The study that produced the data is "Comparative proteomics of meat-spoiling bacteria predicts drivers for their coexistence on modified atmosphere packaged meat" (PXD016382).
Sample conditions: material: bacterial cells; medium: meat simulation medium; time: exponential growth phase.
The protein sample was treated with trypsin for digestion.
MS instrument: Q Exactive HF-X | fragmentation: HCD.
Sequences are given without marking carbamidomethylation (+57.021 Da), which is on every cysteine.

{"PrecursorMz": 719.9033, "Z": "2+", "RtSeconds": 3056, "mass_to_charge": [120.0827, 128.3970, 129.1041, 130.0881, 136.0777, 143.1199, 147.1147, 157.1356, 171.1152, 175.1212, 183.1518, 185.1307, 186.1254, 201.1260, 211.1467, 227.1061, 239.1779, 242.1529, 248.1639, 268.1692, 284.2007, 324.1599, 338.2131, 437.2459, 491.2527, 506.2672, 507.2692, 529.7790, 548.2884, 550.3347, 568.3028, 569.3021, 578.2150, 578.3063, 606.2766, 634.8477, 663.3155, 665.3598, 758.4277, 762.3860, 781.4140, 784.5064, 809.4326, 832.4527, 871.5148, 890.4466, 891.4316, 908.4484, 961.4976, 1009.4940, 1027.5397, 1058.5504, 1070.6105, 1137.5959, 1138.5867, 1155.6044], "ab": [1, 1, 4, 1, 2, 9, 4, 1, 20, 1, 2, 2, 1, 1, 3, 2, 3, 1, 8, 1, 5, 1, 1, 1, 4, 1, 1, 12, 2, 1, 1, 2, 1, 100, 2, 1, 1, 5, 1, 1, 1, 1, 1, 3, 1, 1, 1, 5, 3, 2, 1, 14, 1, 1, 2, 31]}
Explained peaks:
129.1041: y1-H2O+
130.0881: y1-NH3+
143.1199: a2+
147.1147: y1+
171.1152: b2+
183.1518: internal IP-CO
211.1467: internal IP
227.1061: internal PE
248.1639: y2+
284.2007: b3+
324.1599: internal PPE
437.2459: internal IPPE
491.2527: y4+
529.7790: y9++
550.3347: internal PPELL
568.3028: internal PELLD
569.3021: y10-H2O++
578.3063: y10++
606.2766: y5+
634.8477: y11++
665.3598: internal PPELLD
832.4527: y7+
961.4976: y8+
1058.5504: y9+
1137.5959: y10-H2O+
1138.5867: y10-NH3+
1155.6044: y10+
Best hit: AVIPPELLDNETK
Confidence: 0.99
Close rivals: none found
Modifications: none | Monoisotopic mass: 1437.7715 Da | Precursor mass error: +14.3 ppm | Intensity explained: 85% | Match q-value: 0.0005 | Protein match: S-adenosylmethionine synthase (metK, A0AAW8RH45) | Residues: 221-233